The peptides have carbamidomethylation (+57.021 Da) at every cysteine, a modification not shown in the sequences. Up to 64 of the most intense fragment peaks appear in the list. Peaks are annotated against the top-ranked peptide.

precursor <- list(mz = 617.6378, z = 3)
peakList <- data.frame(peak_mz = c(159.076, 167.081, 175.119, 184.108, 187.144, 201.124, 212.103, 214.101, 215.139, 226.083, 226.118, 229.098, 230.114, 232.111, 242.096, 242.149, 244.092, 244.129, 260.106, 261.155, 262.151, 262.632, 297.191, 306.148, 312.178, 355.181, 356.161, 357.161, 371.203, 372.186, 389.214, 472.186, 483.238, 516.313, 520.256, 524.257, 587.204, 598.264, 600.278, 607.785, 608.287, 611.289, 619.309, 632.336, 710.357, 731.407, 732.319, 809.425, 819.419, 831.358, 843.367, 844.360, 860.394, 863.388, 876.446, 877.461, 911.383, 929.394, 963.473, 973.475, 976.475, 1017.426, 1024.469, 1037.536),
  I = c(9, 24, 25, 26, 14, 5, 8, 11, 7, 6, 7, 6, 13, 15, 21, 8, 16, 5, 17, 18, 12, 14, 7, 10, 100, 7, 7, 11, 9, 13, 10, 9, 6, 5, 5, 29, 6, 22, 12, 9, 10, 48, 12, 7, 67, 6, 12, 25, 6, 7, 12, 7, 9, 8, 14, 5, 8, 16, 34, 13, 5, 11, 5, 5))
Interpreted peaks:
  175.119 y1 +R
  312.178 y2 +H
  524.257 y4 +PD
  262.632 y4²⁺
  611.289 y5 +S
  306.148 y5²⁺
  710.357 y6 +V
  809.425 y7 +V
  1037.536 y9 +DL
  230.114 b3 +AGT
  929.394 b9
  212.103 b3-H2O
  911.383 b9-H2O
  1024.469 b10-H2O
  159.076 GT internal
  187.144 TL-CO internal
  215.139 TL internal
  226.083 NE-H2O internal
  244.092 NE internal
Peptide: AGTLNNENDLVVSPDHR
Conf.: high
Modified residues: none | Formula: C76H123N25O29 | Mass error: -0.2 ppm | Matched intensity: 46% | Cleavages seen: 9 of 16 | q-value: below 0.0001 | From protein: Hint domain-containing protein (SPO2693, Q5LQ03) | Location: 203-219 | Taxon: Ruegeria pomeroyi | Measured neutral mass: 1849.892 Da | Order taken from the database: A1-T3, L4-N8, P14-D15
Likely also present: QMIQDPMQNK (2+, m/z 616.79): b2 260.106, y2 261.155, y3 389.214, y4 520.256, y7 860.394, y8 973.475

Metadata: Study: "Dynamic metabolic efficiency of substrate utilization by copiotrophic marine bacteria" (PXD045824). Species in the dataset: Alteromonas macleodii and Ruegeria pomeroyi DSS-3. Sample details: strain: DSS-3; material: cells; medium: glucose + acetate. Digestion protease: trypsin. Instrument | Orbitrap Fusion.